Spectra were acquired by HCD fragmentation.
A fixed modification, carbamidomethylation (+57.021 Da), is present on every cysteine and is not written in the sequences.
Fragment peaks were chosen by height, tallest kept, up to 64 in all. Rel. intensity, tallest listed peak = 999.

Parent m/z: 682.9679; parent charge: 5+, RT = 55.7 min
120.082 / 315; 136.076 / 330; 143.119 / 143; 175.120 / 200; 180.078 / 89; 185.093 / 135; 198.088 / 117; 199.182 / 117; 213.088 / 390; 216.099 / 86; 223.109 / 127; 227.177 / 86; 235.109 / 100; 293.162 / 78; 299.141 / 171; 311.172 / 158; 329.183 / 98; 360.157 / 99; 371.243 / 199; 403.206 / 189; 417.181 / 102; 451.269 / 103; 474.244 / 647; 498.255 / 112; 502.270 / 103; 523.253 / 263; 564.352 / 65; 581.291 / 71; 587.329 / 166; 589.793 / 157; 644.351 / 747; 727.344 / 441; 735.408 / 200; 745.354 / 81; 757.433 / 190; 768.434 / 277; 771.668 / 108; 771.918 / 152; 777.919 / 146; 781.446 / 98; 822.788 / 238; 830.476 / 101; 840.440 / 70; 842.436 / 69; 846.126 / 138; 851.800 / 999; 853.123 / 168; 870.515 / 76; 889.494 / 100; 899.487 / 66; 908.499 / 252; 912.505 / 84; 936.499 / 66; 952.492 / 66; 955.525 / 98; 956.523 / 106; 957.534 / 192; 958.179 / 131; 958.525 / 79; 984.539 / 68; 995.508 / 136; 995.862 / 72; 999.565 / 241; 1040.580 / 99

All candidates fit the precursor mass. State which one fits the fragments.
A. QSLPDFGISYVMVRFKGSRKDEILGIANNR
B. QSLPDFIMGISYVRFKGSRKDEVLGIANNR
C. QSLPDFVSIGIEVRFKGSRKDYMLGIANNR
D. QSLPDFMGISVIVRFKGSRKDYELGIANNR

Answer: A

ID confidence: confident
Explained peaks: 120.082: F immonium; 136.076: Y immonium; 175.120: y1; 185.093: int PD-CO; 198.088: b2-H2O; 199.182: int IL-CO; 213.088: int PD; 216.099: b2; 227.177: int IL; 311.172: b3-H2O; 329.183: b3; 360.157: int PDF; 403.206: y3; 417.181: int PDFG; 474.244: y4; 523.253: b5-H2O; 587.329: y5; 644.351: y6; 727.344: b7-H2O; 735.408: y19+++; 745.354: b7; 757.433: y7; 768.434: y20+++; 771.918: y14++; 822.788: y21+++; 851.800: y22+++; 870.515: y8; 889.494: y23+++; 908.499: y24+++; 957.534: y25+++; 995.862: y26+++; 999.565: y9